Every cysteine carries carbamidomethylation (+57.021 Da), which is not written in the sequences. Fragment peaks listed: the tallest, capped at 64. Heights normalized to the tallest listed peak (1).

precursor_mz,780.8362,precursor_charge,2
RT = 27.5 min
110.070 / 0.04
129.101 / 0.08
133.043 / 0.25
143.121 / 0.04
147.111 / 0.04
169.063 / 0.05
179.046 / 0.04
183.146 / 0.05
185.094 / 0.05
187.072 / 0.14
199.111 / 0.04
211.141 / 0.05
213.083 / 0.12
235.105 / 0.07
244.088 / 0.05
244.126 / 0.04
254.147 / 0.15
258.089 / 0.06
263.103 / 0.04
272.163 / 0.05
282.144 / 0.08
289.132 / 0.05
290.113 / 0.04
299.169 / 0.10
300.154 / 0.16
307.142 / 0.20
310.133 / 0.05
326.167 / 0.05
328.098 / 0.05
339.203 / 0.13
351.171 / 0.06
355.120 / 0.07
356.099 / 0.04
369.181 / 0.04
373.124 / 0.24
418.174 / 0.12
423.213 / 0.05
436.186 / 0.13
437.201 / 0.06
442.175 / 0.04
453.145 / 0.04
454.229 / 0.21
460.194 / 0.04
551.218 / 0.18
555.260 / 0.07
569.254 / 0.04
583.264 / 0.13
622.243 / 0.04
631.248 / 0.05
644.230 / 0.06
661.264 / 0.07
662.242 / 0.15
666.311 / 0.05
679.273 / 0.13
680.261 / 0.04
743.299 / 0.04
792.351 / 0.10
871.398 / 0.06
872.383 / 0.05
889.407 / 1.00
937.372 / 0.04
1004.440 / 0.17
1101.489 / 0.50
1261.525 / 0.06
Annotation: y1 (147.111), y2 (307.142), y3 (436.186), y4 (551.218), y5 (679.273), y6 (792.351), y7 (889.407), y8 (1004.440), y9 (1101.489), y10 (1261.525), b2 (187.072), b3 (300.154), b4 (460.194), y1-H2O (129.101), y2-H2O (289.132), y2-NH3 (290.113), y3-H2O (418.174), y5-H2O (661.264), y5-NH3 (662.242), y7-H2O (871.398), y7-NH3 (872.383), b2-H2O (169.063), b3-H2O (282.144), b4-H2O (442.175), a3 (272.163), int. CP (258.089), int. PLQ (339.203), int. DPLQ (454.229), int. PDPLQD (666.311), int. PLQDEC (743.299), imm(C(cam)) (133.043)
Proposed peptide: EGICPDPLQDECK
Probability: 0.99
PTMs: only the fixed ones; Chemical formula: C63H101N17O25S2; Calculated monoisotopic mass: 1559.6596 Da; Precursor error: -1.1 ppm; Cleavages seen: 11 of 12; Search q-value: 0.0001; Measured neutral mass: 1559.658 Da

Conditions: Origin (species): Oryctolagus cuniculus. The sample: strain: paternal line R; material: seminal plasma; extract: 1D SDS-PAGE gel slices, in-gel trypsin digest. Digested with trypsin. Instrument for these spectra: TripleTOF 5600.